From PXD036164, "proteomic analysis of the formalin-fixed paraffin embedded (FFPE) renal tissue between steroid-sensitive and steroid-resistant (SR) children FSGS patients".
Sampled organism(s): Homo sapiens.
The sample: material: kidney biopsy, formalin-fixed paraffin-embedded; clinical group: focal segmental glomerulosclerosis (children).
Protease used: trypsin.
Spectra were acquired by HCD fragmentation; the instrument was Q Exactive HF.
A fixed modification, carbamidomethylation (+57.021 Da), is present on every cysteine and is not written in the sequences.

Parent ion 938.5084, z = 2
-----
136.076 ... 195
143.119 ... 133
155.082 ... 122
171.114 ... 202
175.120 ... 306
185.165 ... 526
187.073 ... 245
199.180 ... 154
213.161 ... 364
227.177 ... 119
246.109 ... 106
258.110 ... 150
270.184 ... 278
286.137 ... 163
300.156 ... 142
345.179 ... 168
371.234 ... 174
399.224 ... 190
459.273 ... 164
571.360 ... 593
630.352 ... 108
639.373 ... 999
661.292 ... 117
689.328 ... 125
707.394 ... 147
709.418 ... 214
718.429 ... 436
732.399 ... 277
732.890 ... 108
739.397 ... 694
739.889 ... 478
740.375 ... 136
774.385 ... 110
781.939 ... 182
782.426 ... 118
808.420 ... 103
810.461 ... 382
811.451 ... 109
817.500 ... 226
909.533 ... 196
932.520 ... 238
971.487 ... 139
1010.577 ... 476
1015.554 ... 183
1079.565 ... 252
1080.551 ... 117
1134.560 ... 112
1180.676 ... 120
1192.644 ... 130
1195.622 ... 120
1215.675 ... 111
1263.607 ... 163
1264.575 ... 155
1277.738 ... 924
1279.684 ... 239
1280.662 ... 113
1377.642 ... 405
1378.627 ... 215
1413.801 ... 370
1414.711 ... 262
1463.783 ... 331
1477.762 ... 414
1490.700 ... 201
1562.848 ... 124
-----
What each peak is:
175.120	y1 +R
571.360	y5
718.429	y6 +F
817.500	y7 +V
932.520	y8 +D
1079.565	y9 +M[+15.9949]
1192.644	y10 +L
1279.684	y11 +S
1477.762	y13 +PT
739.397	y13 2+
213.161	b2 +VI
270.184	b3 +G
399.224	b4 +E
1215.675	y11-CH4SO
707.394	y13-CH4SO 2+
185.165	a2
371.234	a4
300.156	internal-IGE
661.292	internal-PTSLM[+15.9949]D
Interpretation: VIGEPTSLM[+15.9949]DVFPTVVR (prob. 99%)
Modifications: oxidation on M9
Chemical formula: C84H138N20O26S
Calculated mass: 1874.9812 Da
Error: +11.2 ppm
Source protein: Arylsulfatase L (ARSL, P51690)
Protein positions: 404-420
Species: Homo sapiens
Order not fixed by the main ion series: V1-I2, P5-T6, P13-V16
Probably mixed in: ILTVEDHYYEGGIGEAVSSAVVGEPGITVTHLAVNR (4+), giving b2 227.177, y4 459.273, y6 709.418, b7 808.420, y7 810.461, y8 909.533, b8 971.487, y9 1010.577, b9 1134.560, y12 1277.738, b12 1377.642